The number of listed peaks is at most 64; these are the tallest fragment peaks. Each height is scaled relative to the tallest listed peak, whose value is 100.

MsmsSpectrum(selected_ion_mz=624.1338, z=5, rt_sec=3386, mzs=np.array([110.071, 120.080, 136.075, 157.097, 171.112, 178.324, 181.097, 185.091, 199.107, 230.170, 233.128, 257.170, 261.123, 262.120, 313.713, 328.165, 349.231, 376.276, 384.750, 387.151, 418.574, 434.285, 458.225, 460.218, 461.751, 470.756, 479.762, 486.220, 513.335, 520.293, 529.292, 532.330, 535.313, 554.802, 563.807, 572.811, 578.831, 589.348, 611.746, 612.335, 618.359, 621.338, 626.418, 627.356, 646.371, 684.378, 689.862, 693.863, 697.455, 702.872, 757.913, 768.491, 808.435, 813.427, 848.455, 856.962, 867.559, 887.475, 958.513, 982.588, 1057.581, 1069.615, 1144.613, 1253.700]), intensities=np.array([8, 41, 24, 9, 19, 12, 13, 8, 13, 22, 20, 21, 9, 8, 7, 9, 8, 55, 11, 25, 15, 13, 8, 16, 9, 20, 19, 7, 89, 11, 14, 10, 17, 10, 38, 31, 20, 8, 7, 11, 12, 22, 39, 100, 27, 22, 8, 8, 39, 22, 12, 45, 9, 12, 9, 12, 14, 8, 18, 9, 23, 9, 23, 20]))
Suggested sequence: SSK[TMT6plex]GGPGSAVSPYPTFNPSSDVAALHK[TMT6plex] [99%]
Modifications: a TMT 6/10/11-plex tag on K3 and a TMT 6/10/11-plex tag on K27; Chemical formula: C133[13C]8H220N34[15N]2O43; Monoisotopic mass: 3115.6344 Da; Matched intensity: 93%; Bond coverage: 22 of 26; Protein: Annexin A1 (ANXA1, P04083); Protein positions: 27-53; Taxon: Homo sapiens; Stretches of unproven order: S1-K3, P6-S8
Labelled peaks: 376.276 y1, 513.335 y2, 257.170 y2(2+), 626.418 y3, 313.713 y3(2+), 697.455 y4, 349.231 y4(2+), 768.491 y5, 384.750 y5(2+), 867.559 y6, 434.285 y6(2+), 982.588 y7, 1069.615 y8, 535.313 y8(2+), 578.831 y9(2+), 1253.700 y10, 627.356 y10(2+), 418.574 y10(3+), 684.378 y11(2+), 757.913 y12(2+), 808.435 y13(2+), 856.962 y14(2+), 532.330 b3, 589.348 b4, 646.371 b5, 887.475 b8, 958.513 b9, 479.762 b9(2+), 1057.581 b10, 529.292 b10(2+), 1144.613 b11, 572.811 b11(2+), 621.338 b12(2+), 702.872 b13(2+), 848.455 y14-17(2+), 470.756 b9-18(2+), 520.293 b10-18(2+), 563.807 b11-18(2+), 612.335 b12-18(2+), 693.863 b13-18(2+), 157.097 internal-SP-28, 171.112 internal-AV, 181.097 internal-PT-18, 185.091 internal-SP, 199.107 internal-PT, 233.128 internal-PY-28, 261.123 internal-PY, 262.120 internal-FN, 387.151 internal-PSSD, 460.218 internal-PTFN, 486.220 internal-PSSDV, 110.071 immonium H, 120.080 immonium F, 136.075 immonium Y, 230.170 tag ion

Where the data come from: The sample comes from Homo sapiens. Recorded for this sample: material: cultured cells. Digestion protease: trypsin. Mass spectrometer: Orbitrap Fusion Lumos. Fragmentation method: HCD.